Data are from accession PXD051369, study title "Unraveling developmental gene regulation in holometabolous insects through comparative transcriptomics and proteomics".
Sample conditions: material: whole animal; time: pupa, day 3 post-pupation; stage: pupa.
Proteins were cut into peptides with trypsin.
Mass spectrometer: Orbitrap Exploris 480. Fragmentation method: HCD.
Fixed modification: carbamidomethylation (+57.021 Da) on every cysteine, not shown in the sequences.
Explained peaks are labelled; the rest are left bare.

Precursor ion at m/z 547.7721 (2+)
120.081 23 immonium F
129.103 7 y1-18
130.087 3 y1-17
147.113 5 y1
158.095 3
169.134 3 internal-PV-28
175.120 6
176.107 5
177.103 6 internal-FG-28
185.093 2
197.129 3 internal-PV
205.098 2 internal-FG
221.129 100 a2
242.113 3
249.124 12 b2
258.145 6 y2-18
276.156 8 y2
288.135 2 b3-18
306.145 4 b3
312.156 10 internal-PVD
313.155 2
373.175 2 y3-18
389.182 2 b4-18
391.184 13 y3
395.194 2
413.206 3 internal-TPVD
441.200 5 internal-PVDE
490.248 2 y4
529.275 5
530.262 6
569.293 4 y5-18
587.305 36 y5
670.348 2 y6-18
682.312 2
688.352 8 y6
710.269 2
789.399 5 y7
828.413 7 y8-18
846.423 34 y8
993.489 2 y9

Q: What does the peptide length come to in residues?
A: Peptide length = 10 residues.

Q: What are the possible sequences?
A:
1) TFGTTPVDEK (prob. 0.99)

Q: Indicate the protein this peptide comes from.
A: Chitinase-like protein EN03 (EN03, Q9GV28), residues 175 to 184; the same sequence is also encoded elsewhere (other genes: 2).

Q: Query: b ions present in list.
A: b2 and b3.

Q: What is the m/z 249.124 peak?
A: The signal at m/z 249.124 corresponds to b2, namely the first 2 residues (TF), charge 1+.

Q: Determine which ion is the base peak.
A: Assignment for m/z 221.129: a2, i.e. the first 2 residues (TF), charge 1+, minus CO.